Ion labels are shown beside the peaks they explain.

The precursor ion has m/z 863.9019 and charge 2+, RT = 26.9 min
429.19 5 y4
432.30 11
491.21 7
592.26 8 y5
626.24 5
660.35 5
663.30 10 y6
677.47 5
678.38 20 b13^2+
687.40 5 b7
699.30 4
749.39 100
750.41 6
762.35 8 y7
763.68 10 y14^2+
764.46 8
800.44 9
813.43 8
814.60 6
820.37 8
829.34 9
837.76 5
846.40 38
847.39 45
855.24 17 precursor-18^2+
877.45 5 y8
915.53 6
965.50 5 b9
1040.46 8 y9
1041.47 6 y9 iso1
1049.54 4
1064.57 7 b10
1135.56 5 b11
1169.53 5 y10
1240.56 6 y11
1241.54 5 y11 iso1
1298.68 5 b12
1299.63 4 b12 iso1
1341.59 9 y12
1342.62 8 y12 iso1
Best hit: VTGKTAEYDVAYGESH - near certain, 99%
Calculated monoisotopic mass: 1725.7846 Da; Share of listed intensity explained: 36%; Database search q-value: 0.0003; Protein's organism: Homo sapiens; Neutral mass: 1725.789 Da; Residues the ladder does not order: V1-T2, G3-K4, E14-H16

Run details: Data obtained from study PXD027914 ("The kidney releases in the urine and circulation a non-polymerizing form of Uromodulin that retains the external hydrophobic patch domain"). In terms of species, the sample is from Homo sapiens. Sample details: method: Orbitrap Fusion Lumos, chymotrypsin digest, CID. The protease used was chymotrypsin. Fragmentation mode: CID. The fragment scans are low resolution (about ±0.5 m/z).